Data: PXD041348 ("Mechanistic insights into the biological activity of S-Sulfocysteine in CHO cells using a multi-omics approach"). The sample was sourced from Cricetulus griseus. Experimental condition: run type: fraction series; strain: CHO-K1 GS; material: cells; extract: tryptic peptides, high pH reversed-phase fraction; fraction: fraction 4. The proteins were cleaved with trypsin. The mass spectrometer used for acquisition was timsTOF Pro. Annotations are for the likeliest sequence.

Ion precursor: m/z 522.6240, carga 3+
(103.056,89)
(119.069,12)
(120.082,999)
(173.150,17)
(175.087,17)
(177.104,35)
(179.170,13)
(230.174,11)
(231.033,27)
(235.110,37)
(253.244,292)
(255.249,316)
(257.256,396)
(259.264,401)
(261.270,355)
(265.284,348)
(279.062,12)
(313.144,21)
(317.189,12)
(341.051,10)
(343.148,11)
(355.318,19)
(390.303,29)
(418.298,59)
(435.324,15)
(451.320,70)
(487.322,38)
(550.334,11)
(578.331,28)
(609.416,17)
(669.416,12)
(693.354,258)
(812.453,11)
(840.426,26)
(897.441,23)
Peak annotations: 451.320 y1, 669.416 y3, 418.298 b1, 578.331 b2, 693.354 b3, 840.426 b4, 897.441 b5, 390.303 a1, 550.334 a2, 120.082 Imm-F
Candidate sequences:
1) [+304.2071]-LC[+57.0215]DFGFAK[+304.2071]: 50%
2) [+304.2071]-IC[+57.0215]DFGFAK[+304.2071]: 50%
Mass alone cannot separate the I and L versions.